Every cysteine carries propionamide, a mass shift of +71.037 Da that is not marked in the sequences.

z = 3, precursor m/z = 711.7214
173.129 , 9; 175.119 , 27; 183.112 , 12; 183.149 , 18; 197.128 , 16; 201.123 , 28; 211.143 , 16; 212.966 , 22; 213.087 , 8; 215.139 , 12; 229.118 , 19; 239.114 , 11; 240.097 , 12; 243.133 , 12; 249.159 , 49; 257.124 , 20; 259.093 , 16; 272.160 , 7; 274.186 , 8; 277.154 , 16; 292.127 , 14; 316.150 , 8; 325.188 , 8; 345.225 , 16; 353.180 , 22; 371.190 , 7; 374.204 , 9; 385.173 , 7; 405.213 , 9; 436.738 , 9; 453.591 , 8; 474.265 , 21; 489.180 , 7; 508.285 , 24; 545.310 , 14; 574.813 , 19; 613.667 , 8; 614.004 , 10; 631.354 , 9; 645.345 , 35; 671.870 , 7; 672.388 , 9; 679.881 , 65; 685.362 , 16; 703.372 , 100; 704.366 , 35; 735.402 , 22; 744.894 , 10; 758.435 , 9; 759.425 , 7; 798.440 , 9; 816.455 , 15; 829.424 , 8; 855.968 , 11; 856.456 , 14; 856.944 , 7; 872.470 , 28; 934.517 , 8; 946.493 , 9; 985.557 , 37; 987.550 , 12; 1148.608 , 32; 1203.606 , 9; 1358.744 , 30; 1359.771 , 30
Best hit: LYQQLEPLYLNLHAYVR
Chance of being right: 99%
Modified residues: none
Calculated mass: 2132.1419 Da
Precursor error: +0.2 ppm
Protein: Angiotensin-converting enzyme (ACE, P12820)
Position in protein: 243-259
Observed mass: 2132.142 Da
Order not fixed by the main ion series: L1-Y2, Q4-E6, A14-Y15
Fragment annotation: 175.119 is y1 | 274.186 is y2 | 508.285 is y4 | 645.345 is y5 | 758.435 is y6 | 872.470 is y7 | 436.738 is y7 2+ | 985.557 is y8 | 574.813 is y9 2+ | 631.354 is y10 2+ | 1358.744 is y11 | 679.881 is y11 2+ | 277.154 is b2 | 405.213 is b3 | 1148.608 is b9 | 735.402 is y12-H2O 2+ | 855.968 is y14-H2O 2+ | 856.456 is y14-NH3 2+ | 249.159 is a2 | 353.180 is internal QLE-H2O | 371.190 is internal QLE | 374.204 is internal PLY
Another precursor seems to contribute: VESSALELTEEELGTAEAVR [z=3] - 229.118 is b2 | 316.150 is b3 | 345.225 is y3 | 474.265 is y4 | 703.372 is y7 | 816.455 is y8 | 829.424 is b8

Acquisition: The sample was sourced from Bos taurus. Experimental condition: strain: German Holstein; material: kidney cortex and medulla; medium: total mixed ration, 15% crude protein. Digestion: trypsin. Spectra were acquired on Q Exactive HF.